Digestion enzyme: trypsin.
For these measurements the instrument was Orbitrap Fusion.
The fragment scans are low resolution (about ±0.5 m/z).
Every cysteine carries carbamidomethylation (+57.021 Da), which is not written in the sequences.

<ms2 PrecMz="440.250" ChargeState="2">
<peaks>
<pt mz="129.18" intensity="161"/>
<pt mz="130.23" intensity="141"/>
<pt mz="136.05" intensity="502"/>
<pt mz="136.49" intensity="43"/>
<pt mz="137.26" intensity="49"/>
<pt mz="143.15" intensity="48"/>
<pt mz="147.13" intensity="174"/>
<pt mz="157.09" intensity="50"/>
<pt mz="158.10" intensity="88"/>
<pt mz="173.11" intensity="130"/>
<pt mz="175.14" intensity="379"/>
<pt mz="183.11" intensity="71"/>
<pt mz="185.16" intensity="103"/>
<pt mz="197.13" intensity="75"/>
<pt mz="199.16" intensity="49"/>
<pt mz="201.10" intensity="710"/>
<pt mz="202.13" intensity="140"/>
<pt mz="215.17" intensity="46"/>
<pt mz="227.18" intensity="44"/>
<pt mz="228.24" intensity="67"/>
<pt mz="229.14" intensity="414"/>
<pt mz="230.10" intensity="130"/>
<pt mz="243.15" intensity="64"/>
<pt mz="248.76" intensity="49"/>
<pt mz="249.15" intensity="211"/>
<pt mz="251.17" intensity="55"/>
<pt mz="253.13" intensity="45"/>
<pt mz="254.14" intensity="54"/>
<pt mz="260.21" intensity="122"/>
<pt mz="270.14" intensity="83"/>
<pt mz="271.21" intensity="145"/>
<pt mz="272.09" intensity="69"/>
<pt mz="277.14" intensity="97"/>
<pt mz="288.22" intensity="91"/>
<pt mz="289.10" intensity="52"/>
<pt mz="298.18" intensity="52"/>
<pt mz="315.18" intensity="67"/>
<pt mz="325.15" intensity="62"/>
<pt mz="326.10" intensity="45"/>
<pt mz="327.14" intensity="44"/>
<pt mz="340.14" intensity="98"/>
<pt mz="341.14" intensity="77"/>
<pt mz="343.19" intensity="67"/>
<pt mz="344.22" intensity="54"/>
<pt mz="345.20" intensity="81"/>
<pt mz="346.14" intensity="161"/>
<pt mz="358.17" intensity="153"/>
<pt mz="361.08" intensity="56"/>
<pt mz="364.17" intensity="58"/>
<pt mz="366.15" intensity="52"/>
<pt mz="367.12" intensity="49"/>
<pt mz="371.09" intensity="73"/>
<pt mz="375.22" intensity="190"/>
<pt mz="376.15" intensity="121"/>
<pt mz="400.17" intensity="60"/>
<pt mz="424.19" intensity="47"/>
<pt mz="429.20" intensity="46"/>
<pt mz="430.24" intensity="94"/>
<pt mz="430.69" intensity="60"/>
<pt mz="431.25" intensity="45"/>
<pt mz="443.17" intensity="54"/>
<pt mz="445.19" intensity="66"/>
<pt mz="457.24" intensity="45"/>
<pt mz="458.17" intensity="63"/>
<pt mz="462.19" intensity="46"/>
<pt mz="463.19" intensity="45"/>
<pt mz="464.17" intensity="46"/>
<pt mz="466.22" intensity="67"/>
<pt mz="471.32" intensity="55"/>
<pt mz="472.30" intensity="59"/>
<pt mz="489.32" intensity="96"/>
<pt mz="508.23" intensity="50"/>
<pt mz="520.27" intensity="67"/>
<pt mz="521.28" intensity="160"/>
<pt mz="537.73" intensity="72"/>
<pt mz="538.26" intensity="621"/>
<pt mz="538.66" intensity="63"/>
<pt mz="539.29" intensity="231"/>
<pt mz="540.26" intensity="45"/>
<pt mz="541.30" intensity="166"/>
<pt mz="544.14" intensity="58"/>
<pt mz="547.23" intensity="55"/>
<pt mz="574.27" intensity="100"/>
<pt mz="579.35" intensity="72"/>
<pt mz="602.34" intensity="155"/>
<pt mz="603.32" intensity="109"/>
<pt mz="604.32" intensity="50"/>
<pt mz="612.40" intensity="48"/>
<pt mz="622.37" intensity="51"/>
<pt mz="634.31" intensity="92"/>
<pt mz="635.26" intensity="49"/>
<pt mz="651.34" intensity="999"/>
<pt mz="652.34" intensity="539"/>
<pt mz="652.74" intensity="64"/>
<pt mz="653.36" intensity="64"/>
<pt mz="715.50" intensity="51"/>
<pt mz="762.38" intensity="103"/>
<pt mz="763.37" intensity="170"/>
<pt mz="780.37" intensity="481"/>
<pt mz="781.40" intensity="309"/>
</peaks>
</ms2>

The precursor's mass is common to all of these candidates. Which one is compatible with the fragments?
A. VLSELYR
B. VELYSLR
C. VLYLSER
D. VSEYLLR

Best fit: B

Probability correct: 99%
Ions assigned:
ion	m/z
y1	175.14
y2	288.22
y3	375.22
y4	538.26
y5	651.34
y6	780.37
b2	229.14
y1-H2O	157.09
y1-NH3	158.10
y2-H2O	270.14
y3-NH3	358.17
y4-H2O	520.27
y4-NH3	521.28
y5-NH3	634.31
y6-H2O	762.38
y6-NH3	763.37
b5-H2O	574.27
a2	201.10
imm(Y)	136.05
y5-NH3 13C	635.26
y5 13C	652.34
y6 13C	781.40